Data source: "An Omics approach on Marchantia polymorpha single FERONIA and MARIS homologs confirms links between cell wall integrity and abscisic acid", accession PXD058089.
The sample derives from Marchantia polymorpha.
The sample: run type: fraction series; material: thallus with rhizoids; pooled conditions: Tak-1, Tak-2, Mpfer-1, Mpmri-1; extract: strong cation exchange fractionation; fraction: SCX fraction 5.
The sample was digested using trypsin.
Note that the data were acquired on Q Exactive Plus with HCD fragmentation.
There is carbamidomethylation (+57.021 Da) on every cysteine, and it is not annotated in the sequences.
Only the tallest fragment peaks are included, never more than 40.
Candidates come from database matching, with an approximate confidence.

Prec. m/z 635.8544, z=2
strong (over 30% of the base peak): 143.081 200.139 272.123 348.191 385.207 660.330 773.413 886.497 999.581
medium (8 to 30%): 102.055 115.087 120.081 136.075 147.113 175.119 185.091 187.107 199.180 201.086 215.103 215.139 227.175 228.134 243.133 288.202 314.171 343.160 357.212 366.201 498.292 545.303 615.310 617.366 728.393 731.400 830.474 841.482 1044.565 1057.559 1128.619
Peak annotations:
mz,ion
102.06,immonium E
115.09,a2
143.08,b2
175.12,y1
199.18,internal-IL-CO
201.09,internal-AE
215.14,internal-EI-CO
227.18,internal-IL
243.13,internal-EI
272.12,b3
288.20,y2
314.17,internal-AEI
357.21,a4
385.21,b4
498.29,b5
545.30,y4
660.33,y5
773.41,y6
886.50,y7
999.58,y8
1128.62,y9
Best hit: AAEILLDQEIR - 0.99
Chemical formula: C55H95N15O19; Calculated mass: 1269.6929 Da; Explained intensity: 66%; Protein match: G domain-containing protein (AXG93_509s1460, A0A176WAI1)
Probably mixed in: VDSELIYAYAK, charge 2, m/z 636.33; its peaks: y1 147.11, b2 215.10, y5 615.31, y6 728.39, y7 841.48, y9 1057.56